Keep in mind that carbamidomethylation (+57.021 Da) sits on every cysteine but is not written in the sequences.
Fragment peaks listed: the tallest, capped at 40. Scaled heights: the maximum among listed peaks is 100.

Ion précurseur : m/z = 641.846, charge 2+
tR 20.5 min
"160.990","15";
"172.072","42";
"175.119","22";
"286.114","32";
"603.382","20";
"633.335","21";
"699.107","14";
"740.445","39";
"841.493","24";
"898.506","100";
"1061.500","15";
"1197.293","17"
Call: GNNVGTHTTLLR [near certain, 99%]
PTMs: none | Theoretical neutral mass: 1281.6789 Da | Observed mass: 1281.677 Da | Stretches of unproven order: G1-N2, T8-L11
Peaks accounted for: 172.072 is b2 | 175.119 is y1 | 286.114 is b3 | 603.382 is y5 | 633.335 is prec-NH3++ | 740.445 is y6 | 841.493 is y7 | 898.506 is y8

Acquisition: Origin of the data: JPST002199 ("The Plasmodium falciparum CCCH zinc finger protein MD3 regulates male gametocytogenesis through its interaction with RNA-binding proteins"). Sample details: organism: Plasmodium falciparum. The peptides result from digestion with trypsin. The fragmentation method was HCD.